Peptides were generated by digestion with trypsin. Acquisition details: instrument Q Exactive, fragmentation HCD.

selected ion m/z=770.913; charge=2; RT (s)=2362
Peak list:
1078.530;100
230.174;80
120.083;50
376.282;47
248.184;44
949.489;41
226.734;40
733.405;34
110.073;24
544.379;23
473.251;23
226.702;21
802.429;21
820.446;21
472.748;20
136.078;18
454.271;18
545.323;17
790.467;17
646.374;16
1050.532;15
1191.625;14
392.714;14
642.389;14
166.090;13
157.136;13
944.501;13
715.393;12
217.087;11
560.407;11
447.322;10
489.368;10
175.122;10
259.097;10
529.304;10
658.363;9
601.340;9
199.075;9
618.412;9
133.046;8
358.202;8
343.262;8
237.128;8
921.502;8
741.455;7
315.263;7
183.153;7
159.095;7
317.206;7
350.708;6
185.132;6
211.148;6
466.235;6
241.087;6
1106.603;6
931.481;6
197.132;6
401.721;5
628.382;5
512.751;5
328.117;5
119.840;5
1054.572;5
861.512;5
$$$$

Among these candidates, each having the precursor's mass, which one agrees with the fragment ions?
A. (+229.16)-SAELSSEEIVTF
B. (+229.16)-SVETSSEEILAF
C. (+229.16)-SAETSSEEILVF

Option B: (+229.16)-SVETSSEEILAF.

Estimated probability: 99%
Annotation: 120.083 is imm. F, 166.090 is y1, 230.174 is tag ion, 237.128 is y2, 317.206 is b1, 545.323 is b3, 646.374 is b4, 715.393 is b5-H2O, 733.405 is b5, 802.429 is b6-H2O, 820.446 is b6, 921.502 is a7, 931.481 is b7-H2O, 949.489 is b7, 1050.532 is a8, 1078.530 is b8, 1191.625 is b9